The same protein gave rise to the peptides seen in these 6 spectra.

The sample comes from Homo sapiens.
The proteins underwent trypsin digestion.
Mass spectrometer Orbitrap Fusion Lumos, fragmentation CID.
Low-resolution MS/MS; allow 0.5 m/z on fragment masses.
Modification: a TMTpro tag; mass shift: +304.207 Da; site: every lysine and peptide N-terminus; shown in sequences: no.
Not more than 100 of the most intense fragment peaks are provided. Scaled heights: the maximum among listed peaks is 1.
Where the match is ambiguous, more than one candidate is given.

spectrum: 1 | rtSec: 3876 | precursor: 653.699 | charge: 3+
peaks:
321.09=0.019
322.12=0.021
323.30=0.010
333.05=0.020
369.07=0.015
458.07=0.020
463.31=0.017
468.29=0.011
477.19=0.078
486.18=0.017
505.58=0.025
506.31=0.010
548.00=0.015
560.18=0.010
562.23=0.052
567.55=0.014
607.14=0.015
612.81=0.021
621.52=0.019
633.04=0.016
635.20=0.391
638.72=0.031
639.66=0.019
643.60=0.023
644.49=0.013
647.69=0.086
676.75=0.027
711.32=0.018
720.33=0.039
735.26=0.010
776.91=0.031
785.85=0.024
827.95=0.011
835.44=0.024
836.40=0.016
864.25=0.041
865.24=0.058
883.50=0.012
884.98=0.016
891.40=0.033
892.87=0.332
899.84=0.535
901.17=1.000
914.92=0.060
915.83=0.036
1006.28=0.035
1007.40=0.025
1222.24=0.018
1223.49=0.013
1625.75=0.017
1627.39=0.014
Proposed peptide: KSEGLTQSMVDR
Probability correct: 99%
Annotation:
m/z 892.87: b11(2+)
m/z 647.69: precursor-H2O(3+)
m/z 477.19: b3(2+)
m/z 562.23: b5(2+)
m/z 720.33: b8(2+)
m/z 1006.28: y9
m/z 776.91: b9-H2O(2+)
m/z 676.75: b7(2+)
m/z 1007.40: y9 isotope
m/z 785.85: b9(2+)
m/z 835.44: b10(2+)
m/z 612.81: b6(2+)

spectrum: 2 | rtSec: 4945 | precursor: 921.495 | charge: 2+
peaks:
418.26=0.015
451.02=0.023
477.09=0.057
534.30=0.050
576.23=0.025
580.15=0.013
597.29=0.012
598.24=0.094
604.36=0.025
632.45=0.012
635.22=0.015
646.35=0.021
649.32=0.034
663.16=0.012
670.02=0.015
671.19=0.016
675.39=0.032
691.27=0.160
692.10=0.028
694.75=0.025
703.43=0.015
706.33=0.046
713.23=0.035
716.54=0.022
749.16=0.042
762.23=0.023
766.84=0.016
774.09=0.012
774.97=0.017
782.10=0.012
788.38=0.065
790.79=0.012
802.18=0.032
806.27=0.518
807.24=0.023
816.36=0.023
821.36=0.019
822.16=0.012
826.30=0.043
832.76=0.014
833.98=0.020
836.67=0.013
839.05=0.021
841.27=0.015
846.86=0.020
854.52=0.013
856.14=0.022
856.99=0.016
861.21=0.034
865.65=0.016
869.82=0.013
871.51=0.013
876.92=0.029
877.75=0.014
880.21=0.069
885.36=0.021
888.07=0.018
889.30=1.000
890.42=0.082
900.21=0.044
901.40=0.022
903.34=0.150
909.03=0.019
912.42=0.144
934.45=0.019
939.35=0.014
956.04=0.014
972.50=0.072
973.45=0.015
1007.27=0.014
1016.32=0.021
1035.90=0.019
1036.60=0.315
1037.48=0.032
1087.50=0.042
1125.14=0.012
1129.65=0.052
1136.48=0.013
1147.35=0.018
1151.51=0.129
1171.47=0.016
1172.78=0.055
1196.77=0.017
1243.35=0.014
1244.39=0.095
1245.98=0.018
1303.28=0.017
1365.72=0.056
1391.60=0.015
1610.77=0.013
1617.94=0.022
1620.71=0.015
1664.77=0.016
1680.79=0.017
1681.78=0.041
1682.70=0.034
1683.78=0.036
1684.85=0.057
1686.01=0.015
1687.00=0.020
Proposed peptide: GDVDDPLLDM(+15.99)K
Probability correct: 99%
Annotation:
m/z 806.27: b5
m/z 1036.60: y6
m/z 691.27: b4
m/z 903.34: b6
m/z 912.42: precursor-H2O(2+)
m/z 1151.51: y7
m/z 1244.39: b9
m/z 598.24: y2
m/z 788.38: b5-H2O
m/z 477.09: b2
m/z 1365.72: y9
m/z 1129.65: b8
m/z 826.30: y4
m/z 713.23: y3
m/z 1037.48: y6 isotope
m/z 692.10: b4 isotope
m/z 576.23: b3
m/z 807.24: b5 isotope
m/z 451.02: y1
m/z 885.36: b6-H2O
m/z 1016.32: b7

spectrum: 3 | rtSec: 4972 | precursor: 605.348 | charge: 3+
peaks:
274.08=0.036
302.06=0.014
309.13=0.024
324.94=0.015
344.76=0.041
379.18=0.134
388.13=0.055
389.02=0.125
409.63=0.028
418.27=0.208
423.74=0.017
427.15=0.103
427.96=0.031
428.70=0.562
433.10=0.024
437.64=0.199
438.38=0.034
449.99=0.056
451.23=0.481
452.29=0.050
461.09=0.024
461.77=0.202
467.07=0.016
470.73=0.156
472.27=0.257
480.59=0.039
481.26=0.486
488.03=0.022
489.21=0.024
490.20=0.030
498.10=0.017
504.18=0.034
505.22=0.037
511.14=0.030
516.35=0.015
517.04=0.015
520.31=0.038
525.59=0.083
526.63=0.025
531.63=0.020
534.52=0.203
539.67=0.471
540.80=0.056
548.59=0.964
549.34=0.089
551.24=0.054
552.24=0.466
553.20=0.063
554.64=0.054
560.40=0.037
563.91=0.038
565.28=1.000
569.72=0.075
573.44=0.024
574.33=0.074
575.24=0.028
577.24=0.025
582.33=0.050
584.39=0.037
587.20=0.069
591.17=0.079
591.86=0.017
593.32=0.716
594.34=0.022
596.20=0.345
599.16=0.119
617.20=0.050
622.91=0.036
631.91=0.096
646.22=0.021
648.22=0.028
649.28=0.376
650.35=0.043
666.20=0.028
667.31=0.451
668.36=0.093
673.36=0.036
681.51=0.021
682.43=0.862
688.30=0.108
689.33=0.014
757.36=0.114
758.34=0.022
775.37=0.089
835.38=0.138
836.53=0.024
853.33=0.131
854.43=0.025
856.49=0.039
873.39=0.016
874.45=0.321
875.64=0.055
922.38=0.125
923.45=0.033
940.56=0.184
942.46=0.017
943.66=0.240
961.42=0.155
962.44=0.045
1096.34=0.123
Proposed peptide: QALASVSWDTK
Probability correct: 99%
Annotation:
m/z 565.28: b8-H2O(2+)
m/z 682.43: b10(2+)
m/z 428.70: b6-H2O(2+)
m/z 481.26: b7(2+)
m/z 451.23: y1
m/z 552.24: y2
m/z 667.31: y3
m/z 649.28: y3-H2O
m/z 874.45: b6
m/z 472.27: b7-H2O(2+)
m/z 461.77: y5-H2O(2+)
m/z 437.64: b6(2+)
m/z 940.56: y5
m/z 470.73: y5(2+)
m/z 961.42: b7
m/z 835.38: y4-H2O
m/z 379.18: b5-H2O(2+)
m/z 853.33: y4
m/z 922.38: y5-H2O
m/z 757.36: b5-H2O
m/z 688.30: b4
m/z 427.15: y4(2+)
m/z 631.91: b9(2+)
m/z 668.36: y3 isotope
m/z 775.37: b5
m/z 553.20: y2 isotope
m/z 388.13: b5(2+)
m/z 875.64: b6 isotope
m/z 452.29: y1 isotope
m/z 962.44: b7 isotope
m/z 856.49: b6-H2O
m/z 563.91: y7(2+)
m/z 520.31: y6(2+)
m/z 504.18: b2
m/z 923.45: y5-H2O isotope
m/z 854.43: y4 isotope
m/z 433.10: b1
m/z 836.53: y4-H2O isotope
m/z 689.33: b4 isotope

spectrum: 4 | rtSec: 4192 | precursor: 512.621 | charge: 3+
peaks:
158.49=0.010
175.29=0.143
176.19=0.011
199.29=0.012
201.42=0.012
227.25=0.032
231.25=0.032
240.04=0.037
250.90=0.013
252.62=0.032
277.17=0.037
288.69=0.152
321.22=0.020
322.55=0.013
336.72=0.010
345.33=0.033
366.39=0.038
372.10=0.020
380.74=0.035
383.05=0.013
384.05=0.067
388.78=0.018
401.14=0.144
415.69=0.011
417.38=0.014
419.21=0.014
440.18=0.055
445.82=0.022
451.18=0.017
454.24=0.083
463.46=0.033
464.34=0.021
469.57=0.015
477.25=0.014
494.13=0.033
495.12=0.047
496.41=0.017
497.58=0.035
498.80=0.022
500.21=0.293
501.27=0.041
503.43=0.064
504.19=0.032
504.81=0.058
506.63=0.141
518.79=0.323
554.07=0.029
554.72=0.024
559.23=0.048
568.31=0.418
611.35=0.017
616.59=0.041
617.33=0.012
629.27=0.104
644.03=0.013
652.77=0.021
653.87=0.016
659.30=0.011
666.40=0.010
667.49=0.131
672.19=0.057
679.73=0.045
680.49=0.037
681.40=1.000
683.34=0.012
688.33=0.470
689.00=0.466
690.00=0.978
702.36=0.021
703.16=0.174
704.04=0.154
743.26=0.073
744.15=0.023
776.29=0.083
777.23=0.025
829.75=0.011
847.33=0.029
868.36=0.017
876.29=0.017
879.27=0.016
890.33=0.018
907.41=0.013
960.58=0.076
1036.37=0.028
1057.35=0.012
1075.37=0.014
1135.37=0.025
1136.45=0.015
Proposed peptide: RDLAFEVPER
Probability correct: 99%
Annotation:
m/z 681.40: b9(2+)
m/z 568.31: b7(2+)
m/z 518.79: b6(2+)
m/z 500.21: y4
m/z 288.69: b2(2+)
m/z 401.14: y3
m/z 506.63: precursor-H2O(3+)
m/z 629.27: y5
m/z 776.29: y6
m/z 454.24: b5(2+)
m/z 960.58: y8
m/z 501.27: y4 isotope
m/z 345.33: b3(2+)
m/z 231.25: b1(2+)
m/z 847.33: y7
m/z 1036.37: b6
m/z 777.23: y6 isotope

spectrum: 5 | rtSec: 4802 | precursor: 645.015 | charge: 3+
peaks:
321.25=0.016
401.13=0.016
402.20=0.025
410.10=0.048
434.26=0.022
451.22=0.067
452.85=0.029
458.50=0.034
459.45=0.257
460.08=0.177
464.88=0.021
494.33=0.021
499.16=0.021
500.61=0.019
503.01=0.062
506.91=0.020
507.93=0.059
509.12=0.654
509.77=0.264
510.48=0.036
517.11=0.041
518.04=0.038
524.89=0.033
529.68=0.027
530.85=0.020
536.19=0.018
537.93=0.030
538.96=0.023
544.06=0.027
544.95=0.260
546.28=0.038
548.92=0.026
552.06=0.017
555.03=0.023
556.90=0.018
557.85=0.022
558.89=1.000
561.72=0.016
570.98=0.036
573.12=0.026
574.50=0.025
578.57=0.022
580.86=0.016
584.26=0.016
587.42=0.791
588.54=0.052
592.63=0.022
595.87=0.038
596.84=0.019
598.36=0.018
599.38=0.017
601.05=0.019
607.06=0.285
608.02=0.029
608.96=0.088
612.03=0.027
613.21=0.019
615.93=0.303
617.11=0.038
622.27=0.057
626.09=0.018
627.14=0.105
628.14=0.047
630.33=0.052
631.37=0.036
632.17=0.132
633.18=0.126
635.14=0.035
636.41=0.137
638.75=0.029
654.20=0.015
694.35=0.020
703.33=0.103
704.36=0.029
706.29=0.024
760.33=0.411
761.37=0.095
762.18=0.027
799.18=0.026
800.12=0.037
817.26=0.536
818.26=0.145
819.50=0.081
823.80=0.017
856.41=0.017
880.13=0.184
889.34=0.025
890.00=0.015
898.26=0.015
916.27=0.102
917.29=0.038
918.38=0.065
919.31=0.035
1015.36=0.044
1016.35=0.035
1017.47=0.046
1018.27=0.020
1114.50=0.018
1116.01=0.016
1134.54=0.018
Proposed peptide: AENSLVVVGGADDNLR
Probability correct: 99%
Annotation:
m/z 558.89: b8(2+)
m/z 587.42: b9(2+)
m/z 509.12: b7(2+)
m/z 817.26: y8
m/z 760.33: y7
m/z 615.93: b10(2+)
m/z 607.06: b10-H2O(2+)
m/z 880.13: b15(2+)
m/z 818.26: y8 isotope
m/z 632.17: y5
m/z 703.33: y6
m/z 916.27: y9
m/z 761.37: y7 isotope
m/z 918.38: b6
m/z 1017.47: b7
m/z 1015.36: y10
m/z 517.11: y4
m/z 917.29: y9 isotope
m/z 919.31: b6 isotope
m/z 1016.35: y10 isotope
m/z 704.36: y6 isotope
m/z 402.20: y3
m/z 706.29: b4
m/z 557.85: y11(2+)
m/z 1018.27: b7 isotope

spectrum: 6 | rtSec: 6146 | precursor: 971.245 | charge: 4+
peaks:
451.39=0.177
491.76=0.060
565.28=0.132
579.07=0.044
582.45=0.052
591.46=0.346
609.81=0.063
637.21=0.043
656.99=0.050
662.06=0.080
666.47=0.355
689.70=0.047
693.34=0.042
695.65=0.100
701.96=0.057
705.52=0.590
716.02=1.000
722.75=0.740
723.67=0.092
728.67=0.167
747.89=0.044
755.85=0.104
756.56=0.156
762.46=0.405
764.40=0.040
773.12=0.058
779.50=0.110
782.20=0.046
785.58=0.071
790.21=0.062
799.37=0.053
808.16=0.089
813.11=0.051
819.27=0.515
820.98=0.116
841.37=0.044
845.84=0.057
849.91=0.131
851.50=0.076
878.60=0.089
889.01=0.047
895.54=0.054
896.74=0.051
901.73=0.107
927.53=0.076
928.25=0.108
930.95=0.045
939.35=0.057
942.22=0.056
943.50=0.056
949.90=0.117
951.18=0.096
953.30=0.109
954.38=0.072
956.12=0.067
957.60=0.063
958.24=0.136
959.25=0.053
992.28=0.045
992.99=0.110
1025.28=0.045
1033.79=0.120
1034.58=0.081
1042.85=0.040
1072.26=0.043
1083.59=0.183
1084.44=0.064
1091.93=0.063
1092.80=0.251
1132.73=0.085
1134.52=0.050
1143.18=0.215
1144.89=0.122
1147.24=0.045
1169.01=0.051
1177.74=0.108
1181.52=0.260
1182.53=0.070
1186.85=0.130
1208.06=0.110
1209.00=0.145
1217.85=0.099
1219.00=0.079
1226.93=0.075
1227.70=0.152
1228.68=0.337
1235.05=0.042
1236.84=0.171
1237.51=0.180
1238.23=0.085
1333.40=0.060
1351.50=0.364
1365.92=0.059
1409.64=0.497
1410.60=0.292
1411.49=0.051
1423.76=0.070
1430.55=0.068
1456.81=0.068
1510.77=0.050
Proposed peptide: QHESTIESDVPIDVETVTSTPMPLYDNQK
Probability correct: 98%
Annotation:
m/z 716.02: b10(2+)
m/z 705.52: y9(2+)
m/z 1409.64: y9
m/z 1351.50: b22(2+)
m/z 666.47: b9(2+)
m/z 591.46: y7(2+)
m/z 1410.60: y9 isotope
m/z 1181.52: y7
m/z 1092.80: b17(2+)
m/z 1143.18: b18(2+)
m/z 1083.59: b17-H2O(2+)
m/z 1237.51: b20(2+)
m/z 451.39: y1
m/z 565.28: b7(2+)
m/z 849.91: y12(2+)
m/z 1186.85: b19(2+)
m/z 949.90: y14(2+)
m/z 820.98: b12(2+)
m/z 992.99: b15(2+)
m/z 928.25: b14(2+)
m/z 1177.74: b19-H2O(2+) or y18(2+)
m/z 808.16: y4
m/z 878.60: b13(2+)
m/z 1182.53: y7 isotope
m/z 1430.55: b10
m/z 693.34: y3

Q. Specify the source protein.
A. KAT8 regulatory NSL complex subunit 3 (KANSL3, Q9P2N6).

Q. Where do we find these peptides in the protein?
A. QHESTIESDVPIDVETVTSTPMPLYDNQK (67-95), QALASVSWDTK (180-190), GDVDDPLLDMK (387-397), AENSLVVVGGADDNLR (425-440), KSEGLTQSMVDR (447-458), RDLAFEVPER (500-509).

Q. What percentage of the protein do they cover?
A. 89 of its 904 residues (10%).